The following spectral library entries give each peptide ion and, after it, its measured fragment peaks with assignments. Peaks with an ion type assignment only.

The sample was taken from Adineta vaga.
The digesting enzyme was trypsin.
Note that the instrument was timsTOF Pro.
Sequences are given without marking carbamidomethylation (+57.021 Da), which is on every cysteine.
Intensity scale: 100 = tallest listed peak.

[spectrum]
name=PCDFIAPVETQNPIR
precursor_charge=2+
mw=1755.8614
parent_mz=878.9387
258.090 / 3 b2+, 368.233 / 2 y3-NH3+, 373.119 / 33 b3+, 385.256 / 8 y3+, 423.136 / 10 int(CDF)
492.192 / 24 a4+, 499.299 / 4 y4+, 520.188 / 57 b4+, 527.287 / 3 y9++, 536.220 / 5 int(CDFI)
605.274 / 20 a5+, 615.262 / 6 b5-H2O+, 633.271 / 58 b5+, 676.314 / 18 a6+, 686.303 / 4 b6-H2O+
704.307 / 64 b6+, 728.411 / 10 y6+, 821.417 / 7 y14-H2O++, 857.446 / 8 y7+, 870.430 / 5 p-NH3++
1053.568 / 100 y9+, 1124.603 / 41 y10+, 1237.690 / 5 y11+, 1238.694 / 6 y11+ isotope, 1499.789 / 4 y13+
Posterior probability: 99%

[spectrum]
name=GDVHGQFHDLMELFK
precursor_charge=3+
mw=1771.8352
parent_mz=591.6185
195.086 / 9 int(HG), 294.180 / 14 y2+, 374.175 / 10 int(LME), 381.190 / 18 a4+, 407.263 / 36 y3+
409.181 / 19 b4+, 497.213 / 74 b9++, 501.248 / 65 y12+++, 516.763 / 29 y8++, 534.272 / 19 y13+++
534.605 / 26 y13+++ isotope, 534.939 / 30 y13+++ 2nd isotope, 536.309 / 7 y4+, 553.753 / 62 b10++, 581.776 / 11 y9-NH3++
585.944 / 14 p-NH3+++, 594.268 / 44 b6+, 619.273 / 43 b11++, 667.347 / 34 y5+, 674.803 / 11 b12-H2O++
675.294 / 9 b12-NH3++, 682.837 / 25 y11++, 683.800 / 99 b12++, 713.341 / 19 a7+, 740.344 / 10 b13++
741.340 / 48 b7+, 751.366 / 58 y12++, 751.869 / 100 y12++ isotope, 780.425 / 51 y6+, 800.900 / 14 y13++
878.380 / 10 b8+, 895.459 / 82 y7+, 1237.561 / 8 b11+
Posterior probability: 99%

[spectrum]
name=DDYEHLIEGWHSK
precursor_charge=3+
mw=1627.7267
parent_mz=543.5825
234.146 / 18 y2+, 380.194 / 14 int(EHL), 537.915 / 9 p-NH3+++, 540.266 / 14 y4-NH3+, 545.202 / 9 int(DYEH)
545.272 / 13 y9-NH3++, 553.795 / 10 y9++, 557.284 / 15 y4+, 614.308 / 100 y5+, 618.317 / 17 y10++
632.229 / 32 a5+, 660.222 / 20 b5+, 690.829 / 9 y11-H2O++, 691.338 / 12 y11-NH3++, 699.845 / 98 y11++
725.336 / 22 y6-H2O+, 743.351 / 66 y6+, 745.316 / 25 a6+, 773.310 / 59 b6+, 856.427 / 31 y7+
868.378 / 11 b7-H2O+, 969.512 / 16 y8+
Posterior probability: 99%

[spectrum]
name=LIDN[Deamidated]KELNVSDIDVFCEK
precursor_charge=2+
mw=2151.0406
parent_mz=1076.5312
436.187 / 37 y3+, 564.310 / 29 b10++, 583.254 / 73 y4+, 585.321 / 47 b5+, 606.287 / 62 y10++
682.320 / 47 y5+, 696.352 / 28 b6-H2O+, 714.366 / 100 b6+, 797.360 / 41 y6+, 827.460 / 51 b7+
848.416 / 45 y14++, 905.921 / 21 y15++, 910.438 / 61 y7+, 941.489 / 27 b8+, 963.443 / 31 y16++
1040.568 / 79 b9+, 1068.022 / 37 p-NH3++, 1112.496 / 77 y9+, 1211.561 / 23 y10+, 1438.677 / 29 y12+
Posterior probability: 99%

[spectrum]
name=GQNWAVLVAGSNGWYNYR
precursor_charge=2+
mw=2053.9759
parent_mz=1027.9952
300.129 / 39 b3+, 301.128 / 35 int(NW), 321.157 / 13 y2-NH3+, 372.165 / 33 int(NWA), 441.175 / 14 int(YNY)
469.179 / 25 b4-NH3+, 486.206 / 53 b4+, 529.251 / 21 a5+, 540.218 / 43 b5-NH3+, 557.247 / 47 b5+
615.287 / 79 y4+, 628.323 / 27 a6+, 638.301 / 19 b6-H2O+, 639.289 / 56 b6-NH3+, 656.315 / 39 b6+
741.401 / 24 a7+, 752.370 / 51 b7-NH3+, 769.402 / 90 b7+, 840.468 / 13 a8+, 851.442 / 41 b8-NH3+
868.469 / 26 b8+, 911.505 / 12 a9+, 912.511 / 13 a9+ isotope, 939.514 / 24 b9+, 972.437 / 53 y7+
1019.493 / 12 p-NH3++, 1116.483 / 100 y9+, 1170.492 / 15 y10-NH3+, 1187.518 / 98 y10+, 1286.582 / 99 y11+
1382.657 / 25 y12-NH3+, 1399.668 / 39 y12+, 1498.728 / 20 y13+, 1569.787 / 12 y14+
Posterior probability: 99%